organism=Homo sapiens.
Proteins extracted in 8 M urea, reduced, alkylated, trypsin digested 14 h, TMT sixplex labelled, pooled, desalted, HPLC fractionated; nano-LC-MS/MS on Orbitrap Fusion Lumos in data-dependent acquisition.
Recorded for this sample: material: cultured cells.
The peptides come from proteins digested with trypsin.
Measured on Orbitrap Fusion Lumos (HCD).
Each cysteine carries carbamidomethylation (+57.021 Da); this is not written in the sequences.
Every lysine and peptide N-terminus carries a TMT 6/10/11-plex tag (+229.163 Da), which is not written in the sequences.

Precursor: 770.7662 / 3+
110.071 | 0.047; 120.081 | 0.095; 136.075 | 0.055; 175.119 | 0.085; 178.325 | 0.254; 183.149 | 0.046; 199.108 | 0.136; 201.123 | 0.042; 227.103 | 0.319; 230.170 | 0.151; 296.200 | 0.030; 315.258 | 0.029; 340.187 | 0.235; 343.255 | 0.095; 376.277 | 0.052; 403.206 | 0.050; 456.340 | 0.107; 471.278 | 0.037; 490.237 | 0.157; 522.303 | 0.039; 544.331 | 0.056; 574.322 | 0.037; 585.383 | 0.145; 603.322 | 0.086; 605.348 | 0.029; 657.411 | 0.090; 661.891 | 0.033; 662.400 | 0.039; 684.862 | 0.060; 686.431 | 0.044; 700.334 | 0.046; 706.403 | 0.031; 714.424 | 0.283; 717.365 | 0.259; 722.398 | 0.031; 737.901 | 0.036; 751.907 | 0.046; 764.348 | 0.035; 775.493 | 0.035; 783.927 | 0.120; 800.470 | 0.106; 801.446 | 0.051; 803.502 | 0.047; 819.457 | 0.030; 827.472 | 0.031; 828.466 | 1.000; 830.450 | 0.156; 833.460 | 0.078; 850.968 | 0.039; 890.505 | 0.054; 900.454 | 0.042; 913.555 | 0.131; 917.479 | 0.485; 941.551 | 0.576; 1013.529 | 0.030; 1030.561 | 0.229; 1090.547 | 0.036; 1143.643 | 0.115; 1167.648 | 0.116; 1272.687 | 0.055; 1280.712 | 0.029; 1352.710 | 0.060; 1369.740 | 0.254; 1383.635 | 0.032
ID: IIEENIPELLSLNLSNNR [0.99]
Mods: only the fixed ones; Precursor mass error: -1.1 ppm; Intensity explained: 76%; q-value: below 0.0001
Fragment ions: b(5)+ at 828.466 | b(6)+ at 941.551 | y(8)+ at 917.479 | int(PE) at 227.103 | b(4)+ at 714.424 | y(6)+ at 717.365 | y(12)+ at 1369.740 | int(IPE) at 340.187 | y(9)+ at 1030.561 | y(4)+ at 490.237 | y(7)+ at 830.450 | whole tag at 230.170 | b(3)+ at 585.383 | int(PE-CO) at 199.108 | a(6)+ at 913.555 | b(8)+ at 1167.648 | y(10)+ at 1143.643 | b(2)+ at 456.340 | a(5)+ at 800.470 | b(1)+ at 343.255 | y(5)+ at 603.322 | y(1)+ at 175.119 | y(12)-NH3+ at 1352.710 | y(11)+ at 1272.687 | y(3)+ at 403.206 | y(6)-NH3+ at 700.334 | a(4)+ at 686.431 | int(LS) at 201.123 | y(8)-NH3+ at 900.454 | y(9)-NH3+ at 1013.529 | a(1)+ at 315.258